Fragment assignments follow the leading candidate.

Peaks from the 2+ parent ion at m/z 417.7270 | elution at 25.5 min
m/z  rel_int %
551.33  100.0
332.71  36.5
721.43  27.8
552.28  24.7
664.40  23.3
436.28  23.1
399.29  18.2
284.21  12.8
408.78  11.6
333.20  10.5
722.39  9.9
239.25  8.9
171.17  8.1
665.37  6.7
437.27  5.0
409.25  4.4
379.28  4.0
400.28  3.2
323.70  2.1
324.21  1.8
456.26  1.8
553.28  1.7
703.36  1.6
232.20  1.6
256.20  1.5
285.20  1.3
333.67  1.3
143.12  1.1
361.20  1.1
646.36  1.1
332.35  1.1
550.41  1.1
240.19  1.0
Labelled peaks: 664.40 [y5]; 332.71 [y5(2+)]; 721.43 [y6]; 171.17 [b2]; 323.70 [y5-H2O(2+)]; 408.78 [p-H2O(2+)]; 665.37 [y5+i]; 722.39 [y6+i]
Candidate: IGNLFDR
P(correct): 0.95
Lower-ranked matches: -
Chemical formula: C37H59N11O11 | Theoretical neutral mass: 833.4396 Da | Precursor mass error: -0.1 ppm | Explained intensity: 35% | From protein: Fido domain-containing protein (BLONGUMMC1_02102, A0A564S594) | Position in protein: 101-107 | Species: Bifidobacterium longum

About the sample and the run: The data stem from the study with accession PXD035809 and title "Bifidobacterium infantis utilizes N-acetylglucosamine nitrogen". Species listed for the study: Bifidobacterium longum subsp. infantis and Bifidobacterium longum subsp. infantis ATCC 15697 = JCM 1222 = DSM 20088. Conditions of this sample: strain: ATCC 15697 (UMA 272); material: cells; medium: modified MRS with L-cysteine 0.03% only; time: mid-exponential phase. Enzyme: trypsin. Mass spectrometer: Orbitrap Fusion. MS2 resolution: low (0.5 m/z tolerance).